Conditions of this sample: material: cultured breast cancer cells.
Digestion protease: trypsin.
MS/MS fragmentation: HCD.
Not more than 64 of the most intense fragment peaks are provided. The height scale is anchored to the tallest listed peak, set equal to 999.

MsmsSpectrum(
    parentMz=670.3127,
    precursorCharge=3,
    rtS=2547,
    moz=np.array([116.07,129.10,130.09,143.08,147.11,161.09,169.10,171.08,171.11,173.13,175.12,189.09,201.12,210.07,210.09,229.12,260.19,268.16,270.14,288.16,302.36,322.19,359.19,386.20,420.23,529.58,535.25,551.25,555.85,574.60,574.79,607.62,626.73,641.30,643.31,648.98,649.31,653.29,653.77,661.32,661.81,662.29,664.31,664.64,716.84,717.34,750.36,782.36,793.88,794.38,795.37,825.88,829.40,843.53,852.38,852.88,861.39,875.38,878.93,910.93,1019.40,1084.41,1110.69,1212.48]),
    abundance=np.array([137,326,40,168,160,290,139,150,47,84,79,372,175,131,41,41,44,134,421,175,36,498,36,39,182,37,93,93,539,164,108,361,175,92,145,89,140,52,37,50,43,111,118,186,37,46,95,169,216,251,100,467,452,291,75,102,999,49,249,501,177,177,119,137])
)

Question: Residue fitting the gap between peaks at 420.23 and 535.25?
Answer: The residue matching the gap of 115.02 is aspartate (D), residue mass 115.03.

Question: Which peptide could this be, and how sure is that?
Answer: STVASMM(+15.99)HRQETVDC(+57.02)LK
Probability correct: 0.90
Could also be: STVASM(+15.99)MHRQETVDC(+57.02)LK (confidence 0.10)

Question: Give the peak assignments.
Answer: y1-H2O at 129.10, y1-NH3 at 130.09, y1 at 147.11, a2 at 161.09, b2-H2O at 171.08, internal-VA at 171.11, internal-TV-CO at 173.13, b2 at 189.09, internal-TV at 201.12, y2 at 260.19, b3-H2O at 270.14, b3 at 288.16, b4 at 359.19, y3 at 420.23, y4 at 535.25, y14^3 at 574.60, y9^2 at 574.79, y15^3 at 607.62, y16^3 at 641.30, y10^2 at 643.31, p-CH4SO^3 at 648.98, p-H2O^3 at 664.31, p-NH3^3 at 664.64, y11^2 at 716.84, y11^2 isotope at 717.34, y12-CH4SO^2 at 750.36, y12^2 at 782.36, y13-CH4SO^2 at 793.88, y13-CH4SO^2 isotope at 794.38, b14^2 at 795.37, y13^2 at 825.88, y14-CH4SO^2 at 829.40, y14-H2O^2 at 852.38, y14-NH3^2 at 852.88, y14^2 at 861.39, b15^2 at 875.38, y15-CH4SO^2 at 878.93, y15^2 at 910.93